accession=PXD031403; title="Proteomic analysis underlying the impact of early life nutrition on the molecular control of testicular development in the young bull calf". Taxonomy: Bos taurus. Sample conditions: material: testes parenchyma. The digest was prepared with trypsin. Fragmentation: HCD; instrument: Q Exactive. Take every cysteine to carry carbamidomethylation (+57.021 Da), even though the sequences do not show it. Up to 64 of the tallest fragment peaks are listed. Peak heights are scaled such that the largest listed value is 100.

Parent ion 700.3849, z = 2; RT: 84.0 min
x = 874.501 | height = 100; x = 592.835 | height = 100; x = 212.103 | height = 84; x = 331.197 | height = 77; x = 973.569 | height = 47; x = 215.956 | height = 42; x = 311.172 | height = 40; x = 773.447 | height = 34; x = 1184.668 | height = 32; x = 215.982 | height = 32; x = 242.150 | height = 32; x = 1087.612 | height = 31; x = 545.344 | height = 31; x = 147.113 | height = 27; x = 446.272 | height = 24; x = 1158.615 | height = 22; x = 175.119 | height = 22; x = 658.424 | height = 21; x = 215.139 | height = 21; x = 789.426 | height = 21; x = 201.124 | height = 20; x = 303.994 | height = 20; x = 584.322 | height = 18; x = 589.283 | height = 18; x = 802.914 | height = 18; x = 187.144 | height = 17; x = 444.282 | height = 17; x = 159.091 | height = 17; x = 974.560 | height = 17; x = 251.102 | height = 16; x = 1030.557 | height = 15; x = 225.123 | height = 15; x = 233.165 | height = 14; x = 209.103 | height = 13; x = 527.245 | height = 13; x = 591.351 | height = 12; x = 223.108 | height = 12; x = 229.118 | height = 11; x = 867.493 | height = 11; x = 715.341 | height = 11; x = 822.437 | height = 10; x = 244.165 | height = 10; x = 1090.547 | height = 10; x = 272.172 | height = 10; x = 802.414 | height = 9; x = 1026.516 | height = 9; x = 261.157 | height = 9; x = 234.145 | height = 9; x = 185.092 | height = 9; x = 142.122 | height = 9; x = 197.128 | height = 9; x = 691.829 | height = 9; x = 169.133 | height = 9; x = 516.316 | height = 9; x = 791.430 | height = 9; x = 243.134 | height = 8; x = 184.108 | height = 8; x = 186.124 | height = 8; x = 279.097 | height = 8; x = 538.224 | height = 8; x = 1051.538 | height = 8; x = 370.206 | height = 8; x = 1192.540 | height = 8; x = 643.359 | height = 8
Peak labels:
y1+: 147.11
b2-NH3+: 225.12
y2+: 234.15
b2+: 242.15
y3+: 331.20
b3+: 370.21
y4+: 444.28
y5+: 591.35
y7+: 867.49
y8+: 1030.56
y9+: 1158.62
Possible identities:
- LQQYYLFIPSK: firm
PTMs: none
From protein: Probable ATP-dependent RNA helicase DDX47 (DDX47, Q29S22)
Position in protein: 240-250
Organism: Bos taurus
Residues the ladder does not order: L1-Q2, Y5-L6
Another precursor seems to contribute: LTPNVTDIVSIAR [z=2] - y1+ 175.12, b2+ 215.14, y4+ 446.27, y5+ 545.34, y6+ 658.42, y7+ 773.45, y8+ 874.50, y9+ 973.57, y10+ 1087.61, y11+ 1184.67